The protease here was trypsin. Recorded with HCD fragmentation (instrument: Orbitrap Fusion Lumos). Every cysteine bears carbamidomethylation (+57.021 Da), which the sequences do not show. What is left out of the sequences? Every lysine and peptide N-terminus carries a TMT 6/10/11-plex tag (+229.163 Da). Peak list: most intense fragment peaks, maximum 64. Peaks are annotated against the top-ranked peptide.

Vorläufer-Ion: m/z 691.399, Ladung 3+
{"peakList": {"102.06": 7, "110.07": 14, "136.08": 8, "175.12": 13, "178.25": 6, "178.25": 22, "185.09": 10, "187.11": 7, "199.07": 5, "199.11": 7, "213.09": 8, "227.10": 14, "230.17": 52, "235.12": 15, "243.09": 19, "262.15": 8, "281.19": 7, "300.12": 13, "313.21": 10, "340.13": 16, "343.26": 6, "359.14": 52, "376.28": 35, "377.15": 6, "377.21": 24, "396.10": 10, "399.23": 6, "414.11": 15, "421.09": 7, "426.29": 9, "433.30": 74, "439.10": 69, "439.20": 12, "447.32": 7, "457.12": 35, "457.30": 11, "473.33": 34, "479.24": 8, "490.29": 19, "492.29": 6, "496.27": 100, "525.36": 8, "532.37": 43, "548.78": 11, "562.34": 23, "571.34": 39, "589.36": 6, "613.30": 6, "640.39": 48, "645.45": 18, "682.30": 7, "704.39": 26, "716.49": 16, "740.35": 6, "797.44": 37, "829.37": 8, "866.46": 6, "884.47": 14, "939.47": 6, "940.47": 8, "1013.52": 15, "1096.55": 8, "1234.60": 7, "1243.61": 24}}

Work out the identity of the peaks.
imm. E (102.06), tag ion (230.17), b1 (343.26), y1 (376.28), y2 (433.30), b2 (457.30), y3 (532.37), b3 (571.34), y4 (645.45), y5 (716.49), b5 (797.44), b6-H2O (866.46), b6 (884.47), b7 (1013.52), b8-H2O (1096.55), b9 (1243.61)

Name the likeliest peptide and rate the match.
INNPQ[+0.9840]SETEIAIVGK (high)

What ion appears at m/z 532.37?
m/z 532.37 is y3: the last 3 residues (VGK), charge 1+.

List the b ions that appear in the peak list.
b1, b2, b3, b5, b6, b7 and b9.

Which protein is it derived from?
CTP synthase (pyrG, Q24MK9), residues 284 to 298.